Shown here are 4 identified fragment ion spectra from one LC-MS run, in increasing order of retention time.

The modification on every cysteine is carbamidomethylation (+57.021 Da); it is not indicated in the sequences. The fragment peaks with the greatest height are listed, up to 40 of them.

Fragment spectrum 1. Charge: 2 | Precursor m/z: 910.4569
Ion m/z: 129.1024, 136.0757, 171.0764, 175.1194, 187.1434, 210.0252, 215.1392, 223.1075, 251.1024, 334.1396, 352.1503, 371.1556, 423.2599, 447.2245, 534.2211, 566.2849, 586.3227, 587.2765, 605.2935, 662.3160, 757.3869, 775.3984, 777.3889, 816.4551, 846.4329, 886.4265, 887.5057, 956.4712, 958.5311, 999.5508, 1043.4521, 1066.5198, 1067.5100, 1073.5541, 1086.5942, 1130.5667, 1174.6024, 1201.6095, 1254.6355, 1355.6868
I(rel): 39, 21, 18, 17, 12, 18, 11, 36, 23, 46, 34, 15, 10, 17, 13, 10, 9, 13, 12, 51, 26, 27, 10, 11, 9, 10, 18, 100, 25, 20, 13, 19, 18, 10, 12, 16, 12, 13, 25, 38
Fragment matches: y3 +KIY at 423.2599 | y4 +Y at 586.3227 | y8 at 956.4712 | y11 +GLQ at 1254.6355 | y12 +T at 1355.6868 | b2 +SY at 251.1024 | b3 +T at 352.1503 | b5 +IT at 566.2849 | y9-H2O at 1066.5198 | y9-NH3 at 1067.5100 | b3-H2O at 334.1396 | b4-H2O at 447.2245 | b6-H2O at 605.2935 | b8-H2O at 846.4329 | a2 at 223.1075 | int TI-CO at 187.1434 | int TI at 215.1392 | int PGTD at 371.1556 | int PGTDY at 534.2211 | int PGTDYK at 662.3160 | imm(Y) at 136.0757
Leading candidate: SYTITGLQPGTDYKIY [90%]
Precursor error: -2.6 ppm; Bond coverage: 7 of 15; Source protein: Fibronectin (FN1, P02751); Protein positions: 1958-1973; Residues the ladder does not order: S1-Y2, G6-Q8, P9-D12, K14-Y16

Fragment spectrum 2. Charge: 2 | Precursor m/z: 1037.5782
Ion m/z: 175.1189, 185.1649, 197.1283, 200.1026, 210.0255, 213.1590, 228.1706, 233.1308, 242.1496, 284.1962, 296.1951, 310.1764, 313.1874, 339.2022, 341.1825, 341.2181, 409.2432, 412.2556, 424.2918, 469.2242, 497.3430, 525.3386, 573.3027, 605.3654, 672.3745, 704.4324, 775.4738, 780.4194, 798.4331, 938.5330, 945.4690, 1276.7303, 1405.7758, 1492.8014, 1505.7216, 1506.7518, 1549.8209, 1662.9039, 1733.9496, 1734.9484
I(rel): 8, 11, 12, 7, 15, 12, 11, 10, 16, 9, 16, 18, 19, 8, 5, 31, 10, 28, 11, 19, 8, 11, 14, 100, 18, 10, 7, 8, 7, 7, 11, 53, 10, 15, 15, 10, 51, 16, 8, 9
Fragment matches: y2 +KY at 310.1764 | y3 +V at 409.2432 | y5 +PV at 605.3654 | y6 +V at 704.4324 | y7 +A at 775.4738 | y8 +Y at 938.5330 | y11 +PIQ at 1276.7303 | y12 +E at 1405.7758 | y13 +S at 1492.8014 | y14 +G at 1549.8209 | y15 +L at 1662.9039 | y16 +A at 1733.9496 | b2 +VL at 213.1590 | b3 +Q at 341.2181 | b4 +A at 412.2556 | b5 +L at 525.3386 | b8 +GSE at 798.4331 | b8-H2O at 780.4194 | a2 at 185.1649 | a5 at 497.3430 | int VP at 197.1283 | int QA at 200.1026 | int VK at 228.1706 | int LQ at 242.1496 | int VPV at 296.1951 | int LQA at 313.1874 | int PIQ at 339.2022 | int PVVK at 424.2918 | int PIQYA at 573.3027 | int PIQYAV at 672.3745 | y16 M+1 at 1734.9484
Leading candidate: VLQALGSEPIQYAVPVVKY [99%]
Precursor error: -4.4 ppm; Bond coverage: 13 of 18; Source protein: Unconventional myosin-Ic (MYO1C, O00159); Protein positions: 910-928; Residues the ladder does not order: V1-L2, P9-Q11, P15-V16, K18-Y19

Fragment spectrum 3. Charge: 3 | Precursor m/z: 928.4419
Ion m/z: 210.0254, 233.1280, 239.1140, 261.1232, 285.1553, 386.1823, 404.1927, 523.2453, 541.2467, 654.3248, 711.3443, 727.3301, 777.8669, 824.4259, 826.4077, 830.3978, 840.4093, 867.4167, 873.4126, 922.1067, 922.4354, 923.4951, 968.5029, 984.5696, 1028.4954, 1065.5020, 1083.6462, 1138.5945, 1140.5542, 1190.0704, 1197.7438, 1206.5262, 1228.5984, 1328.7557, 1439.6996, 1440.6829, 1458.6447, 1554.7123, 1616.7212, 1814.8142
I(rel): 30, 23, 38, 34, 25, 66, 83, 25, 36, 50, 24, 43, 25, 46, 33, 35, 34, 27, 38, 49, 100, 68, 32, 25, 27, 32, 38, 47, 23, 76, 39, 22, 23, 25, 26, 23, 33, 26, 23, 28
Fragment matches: y3 +HTF at 404.1927 | y4 +H at 541.2467 | y5 +W at 727.3301 | y6 +I at 840.4093 | y7 +K at 968.5029 | y9 +ME at 1228.5984 | y11 +DD at 1458.6447 | y18^2 at 1140.5542 | b2 +YP at 261.1232 | b8 at 923.4951 | b10 +TN at 1138.5945 | b12 +WD at 1439.6996 | b13 +D at 1554.7123 | b13^2 at 777.8669 | b15 +ME at 1814.8142 | b17^2 +KI at 1028.4954 | b19^2 +WH at 1190.0704 | y3-H2O at 386.1823 | y4-H2O at 523.2453 | b11-NH3^2 at 654.3248 | b12-H2O^2 at 711.3443 | a2 at 233.1280 | prec-H2O^3 at 922.1067 | prec-NH3^3 at 922.4354 | int HT at 239.1140
Leading candidate: YPIEHGIITNWDDMEKIWHHTF isolated at M+1 [90%]
Bond coverage: 12 of 21; Residues the ladder does not order: Y1-P2, I3-E4, H5-I8, T9-N10, M14-E15, H20-F22

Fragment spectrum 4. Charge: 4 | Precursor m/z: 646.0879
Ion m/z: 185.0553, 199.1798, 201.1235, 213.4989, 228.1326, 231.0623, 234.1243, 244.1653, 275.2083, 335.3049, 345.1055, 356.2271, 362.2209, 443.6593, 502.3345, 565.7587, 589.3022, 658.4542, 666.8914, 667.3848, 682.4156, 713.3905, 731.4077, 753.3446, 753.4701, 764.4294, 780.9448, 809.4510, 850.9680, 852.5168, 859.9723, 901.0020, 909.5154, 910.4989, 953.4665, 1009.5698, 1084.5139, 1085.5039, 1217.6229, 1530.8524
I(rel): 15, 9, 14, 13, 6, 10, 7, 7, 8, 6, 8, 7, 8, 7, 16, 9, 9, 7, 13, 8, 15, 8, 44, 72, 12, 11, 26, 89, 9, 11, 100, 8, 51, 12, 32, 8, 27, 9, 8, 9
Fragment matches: y2 +KK at 275.2083 | y4 +NL at 502.3345 | y6 +FD at 764.4294 | y11^2 at 666.8914 | y12^2 +E at 731.4077 | y13^2 +V at 780.9448 | y14^2 +G at 809.4510 | y15^2 +T at 859.9723 | y16^2 +V at 909.5154 | y18^2 +SI at 1009.5698 | b2 +DD at 231.0623 | b3 +N at 345.1055 | b22^2 at 1217.6229 | y15-H2O^2 at 850.9680 | y16-NH3^2 at 901.0020 | int SI at 201.1235 | int NL at 228.1326 | int NLK at 356.2271
Leading candidate: DDNFASIVTGVEEGRLIFDNLKK isolated at M+1 [90%]
Bond coverage: 13 of 22; Residues the ladder does not order: F4-A5, S6-I7, E13-I17, F18-D19, N20-L21

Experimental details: Species sampled: Homo sapiens. Experimental condition: material: lung tissue; clinical group: adjacent non-malignant lung tissue; method: nanoLC-MS/MS, Q Exactive Plus, data-dependent, label-free. Tandem mass spectra were obtained by HCD.